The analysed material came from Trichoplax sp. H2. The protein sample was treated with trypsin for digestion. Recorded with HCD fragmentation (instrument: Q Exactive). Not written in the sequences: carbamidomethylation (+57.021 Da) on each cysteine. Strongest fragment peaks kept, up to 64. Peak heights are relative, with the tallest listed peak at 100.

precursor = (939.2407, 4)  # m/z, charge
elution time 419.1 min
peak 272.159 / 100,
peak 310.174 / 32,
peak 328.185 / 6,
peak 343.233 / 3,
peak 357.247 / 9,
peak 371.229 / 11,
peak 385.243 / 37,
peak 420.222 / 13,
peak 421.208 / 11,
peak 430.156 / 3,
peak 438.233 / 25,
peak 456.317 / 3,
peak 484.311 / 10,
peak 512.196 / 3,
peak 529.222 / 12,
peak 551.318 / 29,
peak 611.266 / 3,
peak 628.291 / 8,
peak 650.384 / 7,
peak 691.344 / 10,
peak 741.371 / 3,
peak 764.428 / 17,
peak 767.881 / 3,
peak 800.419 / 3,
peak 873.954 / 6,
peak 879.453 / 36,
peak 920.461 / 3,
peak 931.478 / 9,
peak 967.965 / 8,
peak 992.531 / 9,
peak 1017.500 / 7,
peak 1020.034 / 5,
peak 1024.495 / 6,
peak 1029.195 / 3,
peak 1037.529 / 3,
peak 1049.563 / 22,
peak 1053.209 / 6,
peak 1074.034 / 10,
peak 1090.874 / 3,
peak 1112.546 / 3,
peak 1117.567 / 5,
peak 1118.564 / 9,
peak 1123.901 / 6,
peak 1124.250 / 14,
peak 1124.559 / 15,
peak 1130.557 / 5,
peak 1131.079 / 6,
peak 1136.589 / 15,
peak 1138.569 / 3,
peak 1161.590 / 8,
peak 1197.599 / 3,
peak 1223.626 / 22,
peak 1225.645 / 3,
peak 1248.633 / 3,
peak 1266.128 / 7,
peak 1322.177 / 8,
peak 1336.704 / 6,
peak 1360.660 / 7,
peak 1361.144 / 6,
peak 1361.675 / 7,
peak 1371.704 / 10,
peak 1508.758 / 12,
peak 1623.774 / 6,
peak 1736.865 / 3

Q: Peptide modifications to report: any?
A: Modifications to report: none.

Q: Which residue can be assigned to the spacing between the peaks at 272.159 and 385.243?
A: The distance between the peaks is 113.084, which fits the residue mass of leucine or isoleucine (L/I), 113.084.

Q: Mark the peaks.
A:
y2+ +YK	310.174
y3+ +Q	438.233
y4+ +I	551.318
y5+ +V	650.384
y6+ +N	764.428
y7+ +D	879.453
y8+ +I	992.531
y9+ +G	1049.563
y10+ +S	1136.589
y11+ +S	1223.626
y12+ +L	1336.704
y14+ +GD	1508.758
y15+ +D	1623.774
y16+ +L	1736.865
y24++	1322.177
y25++ +V	1371.704
y30+++	1090.874
y31+++ +V	1123.901
y32+++ +I	1161.590
b3+ +SAI	272.159
b4+ +I	385.243
b5+ +V	484.311
y3-H2O+	420.222
y3-NH3+	421.208
a4+	357.247
a5+	456.317
int IVD	328.185
int DAEN	430.156

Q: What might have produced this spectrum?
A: SAIIVDAENVVLTHGLTHFLDGDLSSGIDNVIQYK (99%)

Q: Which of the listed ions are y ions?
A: y2, y3, y4, y5, y6, y7, y8, y9, y10, y11, y12, y14, y15, y16, y24, y25, y30, y31 and y32.

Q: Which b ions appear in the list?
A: b3, b4 and b5.

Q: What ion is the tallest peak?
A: For m/z 272.159, the assignment is b3+: the first 3 residues (SAI), charge 1+.

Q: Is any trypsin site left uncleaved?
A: Zero.